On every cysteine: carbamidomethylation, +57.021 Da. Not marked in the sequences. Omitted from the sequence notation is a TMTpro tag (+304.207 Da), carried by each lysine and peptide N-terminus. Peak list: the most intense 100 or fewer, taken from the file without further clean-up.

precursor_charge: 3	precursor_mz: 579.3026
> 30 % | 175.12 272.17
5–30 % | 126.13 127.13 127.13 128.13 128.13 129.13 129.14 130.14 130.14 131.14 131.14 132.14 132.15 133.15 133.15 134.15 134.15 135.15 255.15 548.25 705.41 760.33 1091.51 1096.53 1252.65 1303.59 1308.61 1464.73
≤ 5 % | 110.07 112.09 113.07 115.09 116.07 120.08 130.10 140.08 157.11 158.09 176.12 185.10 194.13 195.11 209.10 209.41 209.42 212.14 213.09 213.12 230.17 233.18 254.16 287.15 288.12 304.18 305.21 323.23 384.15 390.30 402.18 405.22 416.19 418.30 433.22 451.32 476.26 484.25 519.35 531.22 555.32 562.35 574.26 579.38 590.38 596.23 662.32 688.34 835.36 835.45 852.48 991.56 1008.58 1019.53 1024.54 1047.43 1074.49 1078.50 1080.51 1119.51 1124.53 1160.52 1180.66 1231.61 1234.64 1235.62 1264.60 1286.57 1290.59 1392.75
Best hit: LTADFREDPDPR
Estimated confidence: confident, 99%
Alternatives: none found
PTMs: only the fixed ones | Chemical formula: C69[13C]7H119N19[15N]2O25 | Theoretical neutral mass: 1734.8862 Da | Precursor mass error: -0.1 ppm | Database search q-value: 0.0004
Fragment matches: [(272.17, "y2"), (175.12, "y1"), (130.14, "reporter ion"), (548.25, "int. DFRE"), (134.15, "reporter ion"), (705.41, "b4"), (133.15, "reporter ion"), (131.14, "reporter ion"), (129.14, "reporter ion"), (133.15, "reporter ion"), (129.13, "reporter ion"), (255.15, "y2-NH3"), (135.15, "reporter ion"), (131.14, "reporter ion"), (1252.65, "b8"), (127.13, "reporter ion"), (134.15, "reporter ion"), (128.13, "reporter ion"), (132.14, "reporter ion"), (1464.73, "b10"), (130.14, "reporter ion"), (126.13, "reporter ion"), (128.13, "reporter ion"), (132.15, "reporter ion"), (127.13, "reporter ion"), (254.16, "y2-H2O"), (158.09, "y1-NH3"), (418.30, "b1"), (120.08, "immonium F"), (112.09, "immonium R-NH3"), (1235.62, "b8-NH3"), (213.09, "int. DP"), (519.35, "b2"), (305.21, "whole tag"), (390.30, "a1"), (157.11, "y1-H2O"), (590.38, "b3"), (176.12, "y1 isotope"), (1008.58, "b6"), (304.18, "int. FR"), (484.25, "y4"), (433.22, "int. FRE"), (852.48, "b5"), (288.12, "int. TAD"), (991.56, "b6-NH3"), (1234.64, "b8-H2O")]

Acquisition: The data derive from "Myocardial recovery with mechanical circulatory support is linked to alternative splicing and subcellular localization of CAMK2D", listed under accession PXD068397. Species: Homo sapiens. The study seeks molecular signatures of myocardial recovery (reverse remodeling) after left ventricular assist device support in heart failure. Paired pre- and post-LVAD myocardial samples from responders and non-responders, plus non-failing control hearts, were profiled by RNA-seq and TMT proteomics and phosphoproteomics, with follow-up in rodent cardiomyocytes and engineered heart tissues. Digestion of the proteins employed trypsin. Measured on Q Exactive HF-X. Processing: isotope clusters collapsed and converted to charge 1; other peaks left as measured.